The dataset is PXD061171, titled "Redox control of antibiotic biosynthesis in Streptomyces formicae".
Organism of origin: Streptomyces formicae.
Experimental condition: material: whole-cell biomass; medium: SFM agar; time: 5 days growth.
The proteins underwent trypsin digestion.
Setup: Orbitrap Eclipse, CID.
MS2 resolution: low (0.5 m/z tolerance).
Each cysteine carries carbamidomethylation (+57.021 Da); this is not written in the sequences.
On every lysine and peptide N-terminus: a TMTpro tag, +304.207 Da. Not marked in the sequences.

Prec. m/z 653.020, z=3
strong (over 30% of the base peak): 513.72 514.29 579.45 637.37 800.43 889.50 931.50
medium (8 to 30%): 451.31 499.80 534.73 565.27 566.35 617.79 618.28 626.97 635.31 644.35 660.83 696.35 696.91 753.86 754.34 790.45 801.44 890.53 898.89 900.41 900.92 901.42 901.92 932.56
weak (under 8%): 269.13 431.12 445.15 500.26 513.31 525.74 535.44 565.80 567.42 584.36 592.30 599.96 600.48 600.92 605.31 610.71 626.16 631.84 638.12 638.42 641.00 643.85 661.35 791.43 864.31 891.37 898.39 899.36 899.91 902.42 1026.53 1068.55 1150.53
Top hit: NVSGQVHMYADK
Probability correct: 99%
Alternative assignments: none close
PTMs: only the fixed ones | Monoisotopic mass: 1956.0384 Da | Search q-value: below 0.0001 | Source protein: UvrABC system protein B (uvrB, A0ABY3WVB4) | Species: Streptomyces formicae | Stretches of unproven order: N1-S3, G4-Q5
Annotation: y1 451.31 | b2-18 500.26 | b7^2 or y11^3 513.72 | y6-18^2 525.74 | y6^2 534.73 | y2 566.35 | y2 M+1 567.42 | b8^2 579.45 | y7^2 584.36 | b3 605.31 | y3 637.37 | b4-18 644.35 | b9^2 660.83 | b10^2 696.35 | b11^2 753.86 | b5 790.45 | b5 M+1 791.43 | y4 800.43 | y4 M+1 801.44 | b6 889.50 | b6 M+1 890.53 | y5 931.50 | y5 M+1 932.56 | b7 1026.53 | y6 1068.55